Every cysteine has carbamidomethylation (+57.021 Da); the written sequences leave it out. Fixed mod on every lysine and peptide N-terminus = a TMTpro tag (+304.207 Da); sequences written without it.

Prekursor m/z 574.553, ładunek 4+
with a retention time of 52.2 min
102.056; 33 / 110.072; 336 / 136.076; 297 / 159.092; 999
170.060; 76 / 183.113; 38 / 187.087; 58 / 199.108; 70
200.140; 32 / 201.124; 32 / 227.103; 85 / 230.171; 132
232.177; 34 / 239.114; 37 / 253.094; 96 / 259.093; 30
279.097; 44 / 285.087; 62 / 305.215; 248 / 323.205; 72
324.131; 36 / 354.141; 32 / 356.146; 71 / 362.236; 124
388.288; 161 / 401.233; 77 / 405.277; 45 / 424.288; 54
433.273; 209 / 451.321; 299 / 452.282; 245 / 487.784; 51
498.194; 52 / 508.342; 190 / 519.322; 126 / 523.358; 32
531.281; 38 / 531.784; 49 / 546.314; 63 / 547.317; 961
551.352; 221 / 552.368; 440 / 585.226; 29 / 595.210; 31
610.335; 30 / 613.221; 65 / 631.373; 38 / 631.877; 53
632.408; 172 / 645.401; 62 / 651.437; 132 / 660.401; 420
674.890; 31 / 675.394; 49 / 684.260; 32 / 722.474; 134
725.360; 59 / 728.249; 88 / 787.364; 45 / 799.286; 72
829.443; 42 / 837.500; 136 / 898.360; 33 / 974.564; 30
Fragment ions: 451.321 = y(1) +K, 552.368 = y(2) +T, 651.437 = y(3) +V, 722.474 = y(4) +A, 837.500 = y(5) +D, 974.564 = y(6) +H, 487.784 = y(6) 2+, 610.335 = y(9) 2+ +GST, 725.360 = y(11) 2+ +DD, 362.236 = b(1) +G, 433.273 = b(2) +A, 547.317 = b(3) +N, 660.401 = b(4) +L, 787.364 = b(12) 2+, 405.277 = a(2), 519.322 = a(3), 632.408 = a(4), 183.113 = internal VT-H2O, 201.124 = internal VT, 239.114 = internal TH, 253.094 = internal HD, 324.131 = internal HDA, 354.141 = internal THD, 110.072 = imm(H), 159.092 = imm(W), 305.215 = tag ion
Putative peptide: GANLWDDGSTHDAVTK
How sure: 0.99
Mods: only the fixed ones
Bonds covered: 12 of 15
Precursor neutral mass: 2294.183 Da
Residues the ladder does not order: G8-T10

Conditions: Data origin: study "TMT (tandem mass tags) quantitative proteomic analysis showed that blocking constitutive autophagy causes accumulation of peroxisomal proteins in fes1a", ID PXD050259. Sample organism: Arabidopsis thaliana. Protease: trypsin. The instrument in this experiment was Q Exactive HF; ions were fragmented by HCD.